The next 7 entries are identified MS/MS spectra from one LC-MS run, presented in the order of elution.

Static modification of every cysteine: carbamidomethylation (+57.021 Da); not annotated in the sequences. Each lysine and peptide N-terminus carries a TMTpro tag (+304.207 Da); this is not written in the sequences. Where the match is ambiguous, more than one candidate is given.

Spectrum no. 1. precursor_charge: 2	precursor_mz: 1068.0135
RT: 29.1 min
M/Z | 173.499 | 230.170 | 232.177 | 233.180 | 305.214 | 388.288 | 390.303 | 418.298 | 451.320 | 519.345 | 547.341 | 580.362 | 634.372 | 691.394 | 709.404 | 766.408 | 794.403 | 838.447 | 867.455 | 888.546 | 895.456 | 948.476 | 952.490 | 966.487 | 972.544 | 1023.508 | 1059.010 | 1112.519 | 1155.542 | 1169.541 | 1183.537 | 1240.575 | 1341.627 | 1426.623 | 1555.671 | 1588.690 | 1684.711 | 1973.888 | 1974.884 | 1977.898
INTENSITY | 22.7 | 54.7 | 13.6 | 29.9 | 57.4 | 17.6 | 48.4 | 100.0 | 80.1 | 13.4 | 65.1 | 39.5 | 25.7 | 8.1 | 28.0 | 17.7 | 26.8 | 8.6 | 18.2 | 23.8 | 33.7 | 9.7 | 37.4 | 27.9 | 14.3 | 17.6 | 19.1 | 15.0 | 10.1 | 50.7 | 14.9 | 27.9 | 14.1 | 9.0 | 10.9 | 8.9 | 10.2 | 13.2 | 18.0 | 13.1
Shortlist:
* LESCTAGCGGEEEK (very strong, 99%)
Monoisotopic mass: 2134.0168 Da
Intensity explained: 77%
Bonds covered: 12 of 13
Peaks accounted for: [(305.21, "whole tag"), (390.30, "a1"), (418.30, "b1"), (451.32, "y1"), (519.35, "a2"), (547.34, "b2"), (580.36, "y2"), (634.37, "b3"), (691.39, "y3-H2O"), (709.40, "y3"), (766.41, "a4"), (794.40, "b4"), (838.45, "y4"), (867.46, "a5"), (895.46, "b5"), (948.48, "b6-H2O"), (952.49, "y6"), (966.49, "b6"), (1023.51, "b7"), (1059.01, "precursor-H2O++"), (1112.52, "y7"), (1155.54, "a8"), (1169.54, "y8"), (1183.54, "b8"), (1341.63, "y10"), (1426.62, "b11"), (1555.67, "b12"), (1588.69, "y12"), (1684.71, "b13")]

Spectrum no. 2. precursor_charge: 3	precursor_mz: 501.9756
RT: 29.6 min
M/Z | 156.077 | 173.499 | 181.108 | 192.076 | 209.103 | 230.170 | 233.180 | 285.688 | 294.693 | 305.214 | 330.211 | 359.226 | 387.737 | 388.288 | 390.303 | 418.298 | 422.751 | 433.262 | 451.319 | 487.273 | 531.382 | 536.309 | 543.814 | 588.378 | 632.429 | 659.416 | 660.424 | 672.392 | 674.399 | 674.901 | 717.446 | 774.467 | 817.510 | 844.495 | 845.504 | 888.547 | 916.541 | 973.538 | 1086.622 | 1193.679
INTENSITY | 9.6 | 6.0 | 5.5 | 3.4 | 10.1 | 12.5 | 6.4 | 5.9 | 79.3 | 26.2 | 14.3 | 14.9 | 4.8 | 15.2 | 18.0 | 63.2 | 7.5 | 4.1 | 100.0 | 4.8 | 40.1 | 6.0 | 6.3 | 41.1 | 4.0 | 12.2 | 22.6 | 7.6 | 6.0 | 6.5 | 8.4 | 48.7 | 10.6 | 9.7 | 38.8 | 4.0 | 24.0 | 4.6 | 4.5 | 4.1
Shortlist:
* IIEGGAAHK (very strong, 99%)
Monoisotopic mass: 1502.9066 Da
Intensity explained: 84%
Bonds covered: 8 of 8
Peaks accounted for: [(181.11, "int AH-CO"), (209.10, "int AH"), (294.69, "y2++"), (305.21, "whole tag"), (330.21, "y3++"), (390.30, "a1"), (418.30, "b1"), (422.75, "y6++"), (451.32, "y1"), (487.27, "y7++"), (531.38, "b2"), (543.81, "y8++"), (588.38, "y2"), (632.43, "a3"), (659.42, "y3"), (660.42, "b3"), (717.45, "b4"), (774.47, "b5"), (817.51, "a6"), (844.50, "y6"), (845.50, "b6"), (888.55, "a7"), (916.54, "b7"), (973.54, "y7"), (1086.62, "y8")]

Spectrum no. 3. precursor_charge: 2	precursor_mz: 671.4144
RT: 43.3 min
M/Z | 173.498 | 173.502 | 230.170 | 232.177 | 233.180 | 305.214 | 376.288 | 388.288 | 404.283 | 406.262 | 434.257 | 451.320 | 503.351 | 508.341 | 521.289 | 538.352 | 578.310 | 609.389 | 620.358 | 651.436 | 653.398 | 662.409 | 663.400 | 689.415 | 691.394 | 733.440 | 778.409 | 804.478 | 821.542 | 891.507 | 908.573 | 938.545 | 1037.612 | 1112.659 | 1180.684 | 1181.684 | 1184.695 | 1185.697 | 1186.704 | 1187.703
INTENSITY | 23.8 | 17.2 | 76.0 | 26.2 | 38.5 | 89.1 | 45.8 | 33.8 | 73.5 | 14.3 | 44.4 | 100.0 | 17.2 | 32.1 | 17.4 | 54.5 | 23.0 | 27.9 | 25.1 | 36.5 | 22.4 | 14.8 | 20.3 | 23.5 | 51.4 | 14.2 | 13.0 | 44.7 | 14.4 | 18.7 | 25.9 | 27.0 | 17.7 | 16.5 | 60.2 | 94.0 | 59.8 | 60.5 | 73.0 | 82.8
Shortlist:
* VSELTGK (very strong, 98%)
Monoisotopic mass: 1340.8161 Da
Intensity explained: 30%
Bonds covered: 5 of 6
Peaks accounted for: [(305.21, "whole tag"), (376.29, "a1"), (404.28, "b1"), (451.32, "y1"), (508.34, "y2"), (609.39, "y3"), (620.36, "b3"), (662.41, "precursor-H2O++"), (733.44, "b4"), (891.51, "b6"), (938.55, "y6")]

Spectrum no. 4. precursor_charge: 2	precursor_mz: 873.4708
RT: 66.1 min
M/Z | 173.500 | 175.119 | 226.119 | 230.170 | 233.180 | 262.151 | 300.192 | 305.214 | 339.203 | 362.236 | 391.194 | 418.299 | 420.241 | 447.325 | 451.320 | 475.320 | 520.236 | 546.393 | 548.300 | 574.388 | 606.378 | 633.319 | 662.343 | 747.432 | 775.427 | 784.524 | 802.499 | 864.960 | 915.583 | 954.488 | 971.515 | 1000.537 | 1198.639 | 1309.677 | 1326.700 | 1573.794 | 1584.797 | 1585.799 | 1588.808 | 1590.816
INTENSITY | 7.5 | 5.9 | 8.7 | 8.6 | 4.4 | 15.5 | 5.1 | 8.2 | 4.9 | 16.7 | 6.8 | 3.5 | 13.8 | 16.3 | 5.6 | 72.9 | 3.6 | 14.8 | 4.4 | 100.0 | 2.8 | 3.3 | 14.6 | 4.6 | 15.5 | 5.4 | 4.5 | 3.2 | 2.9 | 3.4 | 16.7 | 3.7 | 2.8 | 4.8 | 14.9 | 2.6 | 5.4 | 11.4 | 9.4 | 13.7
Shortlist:
* DQNLPQILEESR (very strong, 99%)
Monoisotopic mass: 1744.9280 Da
Intensity explained: 32%
Bonds covered: 10 of 11
Peaks accounted for: [(175.12, "y1"), (262.15, "y2"), (305.21, "whole tag"), (339.20, "int LPQ"), (391.19, "y3"), (420.24, "b1"), (520.24, "y4"), (548.30, "b2"), (633.32, "y5"), (662.34, "b3"), (747.43, "a4"), (775.43, "b4"), (864.96, "precursor-NH3++"), (954.49, "y8-NH3"), (971.52, "y8"), (1000.54, "b6"), (1198.64, "y10"), (1309.68, "y11-NH3"), (1326.70, "y11")]

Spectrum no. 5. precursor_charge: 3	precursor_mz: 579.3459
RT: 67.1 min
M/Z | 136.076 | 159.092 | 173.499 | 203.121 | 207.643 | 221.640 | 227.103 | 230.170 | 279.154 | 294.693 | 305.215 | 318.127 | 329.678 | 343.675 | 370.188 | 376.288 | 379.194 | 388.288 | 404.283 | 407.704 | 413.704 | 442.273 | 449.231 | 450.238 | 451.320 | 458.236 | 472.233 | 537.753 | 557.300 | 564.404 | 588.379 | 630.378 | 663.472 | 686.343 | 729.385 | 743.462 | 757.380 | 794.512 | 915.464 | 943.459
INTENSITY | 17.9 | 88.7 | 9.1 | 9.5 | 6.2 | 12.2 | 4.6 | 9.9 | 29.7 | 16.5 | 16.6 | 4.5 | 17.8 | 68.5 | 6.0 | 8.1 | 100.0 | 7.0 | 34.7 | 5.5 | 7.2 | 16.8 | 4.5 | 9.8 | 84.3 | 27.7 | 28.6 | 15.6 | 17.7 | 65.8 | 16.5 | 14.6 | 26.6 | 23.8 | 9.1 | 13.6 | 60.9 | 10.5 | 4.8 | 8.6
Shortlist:
* VPELYEIHK (very strong, 99%)
Monoisotopic mass: 1735.0166 Da
Intensity explained: 24%
Bonds covered: 5 of 8
Peaks accounted for: [(136.08, "imm(Y)"), (294.69, "y2++"), (305.22, "whole tag"), (376.29, "a1"), (404.28, "b1"), (451.32, "y1"), (588.38, "y2"), (630.38, "b3"), (743.46, "b4")]
Likely co-fragmented peptide: HDEAWMVLK, 3+, precursor 579.66. Ions: b2 557.30, y2 564.40, y3 663.47, b3 686.34, b4 757.38, y4 794.51, b5 943.46

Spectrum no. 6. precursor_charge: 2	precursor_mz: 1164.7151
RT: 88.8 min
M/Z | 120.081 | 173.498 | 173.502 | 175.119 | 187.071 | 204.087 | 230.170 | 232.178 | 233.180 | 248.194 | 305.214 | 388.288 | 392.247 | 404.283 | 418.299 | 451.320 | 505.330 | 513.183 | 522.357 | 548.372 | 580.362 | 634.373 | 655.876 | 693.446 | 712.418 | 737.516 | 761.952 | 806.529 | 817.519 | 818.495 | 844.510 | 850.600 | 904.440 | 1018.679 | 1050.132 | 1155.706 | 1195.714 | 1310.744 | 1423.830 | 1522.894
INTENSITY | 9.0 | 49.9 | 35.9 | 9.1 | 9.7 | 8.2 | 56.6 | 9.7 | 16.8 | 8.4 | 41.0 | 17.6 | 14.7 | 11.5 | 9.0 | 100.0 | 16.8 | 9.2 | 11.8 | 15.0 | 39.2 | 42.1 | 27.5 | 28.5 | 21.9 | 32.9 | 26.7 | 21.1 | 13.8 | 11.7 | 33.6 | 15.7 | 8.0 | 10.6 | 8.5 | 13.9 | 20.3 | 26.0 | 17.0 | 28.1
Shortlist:
* KLTEDDLVLLEK (very strong, 99%)
Monoisotopic mass: 2327.4133 Da
Intensity explained: 53%
Bonds covered: 9 of 11
Peaks accounted for: [(305.21, "whole tag"), (451.32, "y1"), (580.36, "y2"), (655.88, "b6++"), (693.45, "y3"), (712.42, "b7++"), (737.52, "b1"), (761.95, "b8++"), (806.53, "y4"), (818.50, "b9++"), (850.60, "b2"), (1018.68, "y6"), (1155.71, "precursor-H2O++"), (1195.71, "b5"), (1310.74, "b6"), (1423.83, "b7"), (1522.89, "b8")]

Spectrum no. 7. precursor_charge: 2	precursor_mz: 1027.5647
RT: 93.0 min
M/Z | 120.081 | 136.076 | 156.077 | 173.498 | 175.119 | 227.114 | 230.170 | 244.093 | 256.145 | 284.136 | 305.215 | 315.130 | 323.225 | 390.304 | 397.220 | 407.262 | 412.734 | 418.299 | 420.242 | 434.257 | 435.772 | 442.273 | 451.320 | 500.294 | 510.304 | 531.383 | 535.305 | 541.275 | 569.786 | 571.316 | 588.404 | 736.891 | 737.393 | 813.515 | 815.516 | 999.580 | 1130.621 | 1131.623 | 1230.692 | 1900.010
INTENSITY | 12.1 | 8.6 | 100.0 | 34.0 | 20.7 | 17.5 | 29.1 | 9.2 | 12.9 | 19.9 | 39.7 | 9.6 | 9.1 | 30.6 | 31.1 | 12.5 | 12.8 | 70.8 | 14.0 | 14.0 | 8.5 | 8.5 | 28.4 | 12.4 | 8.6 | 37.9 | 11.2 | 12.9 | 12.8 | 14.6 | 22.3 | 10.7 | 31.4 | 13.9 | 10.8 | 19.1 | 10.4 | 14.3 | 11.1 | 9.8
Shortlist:
* ETVQNEAYLGLPIFR (strong, 85%)
Monoisotopic mass: 2053.1169 Da
Intensity explained: 14%
Bonds covered: 4 of 14
Peaks accounted for: [(120.08, "imm(F)"), (136.08, "imm(Y)"), (175.12, "y1"), (305.22, "whole tag"), (434.26, "b1"), (535.31, "b2"), (815.52, "y7")]

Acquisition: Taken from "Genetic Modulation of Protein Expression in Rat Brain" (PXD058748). The biological material was derived from Rattus norvegicus. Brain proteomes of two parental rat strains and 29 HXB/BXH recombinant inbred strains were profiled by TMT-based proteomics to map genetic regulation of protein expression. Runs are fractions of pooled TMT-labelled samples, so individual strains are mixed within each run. Sample details: material: whole brain. The proteins had been digested by trypsin. Spectra were acquired by HCD fragmentation; the instrument was Orbitrap Fusion.